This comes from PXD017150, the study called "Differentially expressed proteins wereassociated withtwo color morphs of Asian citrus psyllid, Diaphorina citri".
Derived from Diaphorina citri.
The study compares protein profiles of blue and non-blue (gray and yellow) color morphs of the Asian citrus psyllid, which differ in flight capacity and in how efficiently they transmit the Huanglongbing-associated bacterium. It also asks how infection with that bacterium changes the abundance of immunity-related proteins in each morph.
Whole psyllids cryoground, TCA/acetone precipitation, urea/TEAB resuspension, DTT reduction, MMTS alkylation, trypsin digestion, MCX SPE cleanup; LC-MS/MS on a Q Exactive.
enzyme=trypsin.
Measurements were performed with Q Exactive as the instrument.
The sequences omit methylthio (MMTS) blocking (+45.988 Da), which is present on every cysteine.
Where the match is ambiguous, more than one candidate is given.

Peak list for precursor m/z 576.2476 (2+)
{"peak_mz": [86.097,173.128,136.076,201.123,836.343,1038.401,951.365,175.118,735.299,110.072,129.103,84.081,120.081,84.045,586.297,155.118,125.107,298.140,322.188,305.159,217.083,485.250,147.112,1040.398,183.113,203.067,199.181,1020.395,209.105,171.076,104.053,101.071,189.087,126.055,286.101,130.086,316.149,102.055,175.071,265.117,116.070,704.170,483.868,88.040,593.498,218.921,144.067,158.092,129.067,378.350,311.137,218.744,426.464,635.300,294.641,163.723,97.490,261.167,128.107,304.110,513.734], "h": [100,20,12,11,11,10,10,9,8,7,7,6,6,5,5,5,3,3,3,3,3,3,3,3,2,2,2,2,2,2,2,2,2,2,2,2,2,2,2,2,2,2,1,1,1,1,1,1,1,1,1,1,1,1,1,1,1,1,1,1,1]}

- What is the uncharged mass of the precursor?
  1150.481 Da, calculated as (m/z − 1.00728) × 2.

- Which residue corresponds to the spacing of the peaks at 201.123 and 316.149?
  The two peaks differ by 115.026; this matches aspartate (D), residue mass 115.027.

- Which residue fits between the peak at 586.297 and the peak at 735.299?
  Peak-to-peak difference 149.002; matches cysteine (C) with methylthio (MMTS) blocking, residue mass 148.997.

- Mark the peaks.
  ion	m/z
y1 +R	175.118
y2 +F	322.188
y3 +Y	485.250
y4 +T	586.297
y5 +C	735.299
y6 +T	836.343
y7 +D	951.365
y8 +S	1038.401
b2 +LS	201.123
b3 +D	316.149
y1-NH3	158.092
y2-NH3	305.159
y8-H2O	1020.395
b2-H2O	183.113
b3-H2O	298.140
a2	173.128
SD-CO internal	175.071
DT-CO internal	189.087
SD internal	203.067
DT internal	217.083
TY internal	265.117
YF internal	311.137
imm(L/I)	86.097
imm(D)	88.040
imm(F)	120.081
imm(Y)	136.076

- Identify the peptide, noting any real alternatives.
  LSDTCTYFR
Conf.: 0.99

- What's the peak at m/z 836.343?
  It is y6 at m/z 836.343: the last 6 residues (TCTYFR), charge 1+.

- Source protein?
  Sarcalumenin (LOC103507509, A0A1S3CY59), residues 726 to 734.